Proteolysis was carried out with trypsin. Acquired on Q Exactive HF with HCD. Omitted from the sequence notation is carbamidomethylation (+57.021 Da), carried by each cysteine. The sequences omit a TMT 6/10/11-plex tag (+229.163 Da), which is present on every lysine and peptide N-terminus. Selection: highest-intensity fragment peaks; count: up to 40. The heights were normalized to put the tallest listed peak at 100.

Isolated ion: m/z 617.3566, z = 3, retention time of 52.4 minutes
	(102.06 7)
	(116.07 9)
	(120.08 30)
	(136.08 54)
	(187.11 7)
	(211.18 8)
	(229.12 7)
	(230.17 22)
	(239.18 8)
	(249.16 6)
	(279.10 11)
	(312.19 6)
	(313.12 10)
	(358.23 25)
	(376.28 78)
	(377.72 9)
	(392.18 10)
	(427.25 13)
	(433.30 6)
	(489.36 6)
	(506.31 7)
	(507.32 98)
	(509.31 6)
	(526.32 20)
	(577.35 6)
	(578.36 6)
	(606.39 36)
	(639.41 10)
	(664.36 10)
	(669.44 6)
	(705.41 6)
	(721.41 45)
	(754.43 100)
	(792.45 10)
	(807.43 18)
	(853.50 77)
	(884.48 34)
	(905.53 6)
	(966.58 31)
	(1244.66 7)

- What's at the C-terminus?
  K, lysine.

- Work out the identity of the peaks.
  754.43: b5, 507.32: y2, 376.28: y1, 853.50: b6, 136.08: imm. Y, 721.41: y4, 606.39: y3, 884.48: y5, 966.58: b7, 358.23: b1, 230.17: cleaved tag, 526.32: b3, 279.10: internal YD, 392.18: internal LYD, 639.41: b4, 229.12: internal LD

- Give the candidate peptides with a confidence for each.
  1. QPALDVLYDVMK (99%)

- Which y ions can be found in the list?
  y1, y2, y3, y4 and y5.